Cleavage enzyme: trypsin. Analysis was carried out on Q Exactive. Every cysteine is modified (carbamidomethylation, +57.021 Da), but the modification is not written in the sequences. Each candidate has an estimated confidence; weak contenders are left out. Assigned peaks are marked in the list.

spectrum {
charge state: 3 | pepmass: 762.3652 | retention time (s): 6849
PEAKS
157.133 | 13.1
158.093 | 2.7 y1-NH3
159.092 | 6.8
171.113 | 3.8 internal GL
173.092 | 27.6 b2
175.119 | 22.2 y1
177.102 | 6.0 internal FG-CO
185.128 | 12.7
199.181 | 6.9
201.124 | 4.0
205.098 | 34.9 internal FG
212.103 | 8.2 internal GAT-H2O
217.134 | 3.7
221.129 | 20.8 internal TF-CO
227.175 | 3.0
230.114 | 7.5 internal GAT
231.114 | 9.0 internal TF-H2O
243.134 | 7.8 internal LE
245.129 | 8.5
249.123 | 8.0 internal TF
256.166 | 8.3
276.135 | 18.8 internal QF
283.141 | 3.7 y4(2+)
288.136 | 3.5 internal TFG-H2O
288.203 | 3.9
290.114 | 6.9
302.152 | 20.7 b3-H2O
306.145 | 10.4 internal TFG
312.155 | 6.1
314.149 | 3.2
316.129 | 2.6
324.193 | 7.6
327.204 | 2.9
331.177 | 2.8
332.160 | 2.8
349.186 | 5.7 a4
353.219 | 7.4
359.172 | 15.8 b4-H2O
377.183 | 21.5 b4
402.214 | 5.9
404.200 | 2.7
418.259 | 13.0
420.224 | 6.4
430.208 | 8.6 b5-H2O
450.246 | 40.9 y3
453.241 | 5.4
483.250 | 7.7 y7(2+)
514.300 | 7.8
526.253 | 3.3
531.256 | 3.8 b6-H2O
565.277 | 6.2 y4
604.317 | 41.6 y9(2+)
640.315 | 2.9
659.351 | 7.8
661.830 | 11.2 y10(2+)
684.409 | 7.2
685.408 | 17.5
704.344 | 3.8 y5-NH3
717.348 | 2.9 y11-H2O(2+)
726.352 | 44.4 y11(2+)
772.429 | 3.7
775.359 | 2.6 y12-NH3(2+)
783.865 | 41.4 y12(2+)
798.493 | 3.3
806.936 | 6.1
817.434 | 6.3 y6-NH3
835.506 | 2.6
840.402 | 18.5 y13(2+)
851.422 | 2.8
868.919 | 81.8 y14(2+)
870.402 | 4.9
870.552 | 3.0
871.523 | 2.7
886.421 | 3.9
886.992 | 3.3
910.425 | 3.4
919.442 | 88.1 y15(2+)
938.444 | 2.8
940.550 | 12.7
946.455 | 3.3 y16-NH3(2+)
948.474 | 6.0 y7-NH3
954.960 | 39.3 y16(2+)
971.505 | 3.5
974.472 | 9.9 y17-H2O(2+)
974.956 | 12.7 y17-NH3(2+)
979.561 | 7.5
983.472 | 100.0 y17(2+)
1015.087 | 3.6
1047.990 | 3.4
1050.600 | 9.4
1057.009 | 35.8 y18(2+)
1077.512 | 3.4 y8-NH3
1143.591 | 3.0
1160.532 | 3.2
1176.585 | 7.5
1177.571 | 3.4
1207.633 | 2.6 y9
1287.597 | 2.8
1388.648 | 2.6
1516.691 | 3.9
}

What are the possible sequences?
ATFGATGLDEDLEMIRDQFR [high, 99%]
Probable second peptide in the scan: ALAAALDRPLGYTVALGLPELR (3+, m/z 760.77): b2 185.13, b3 256.17, y2 288.20, b4 327.20, y4 514.30, y6 684.41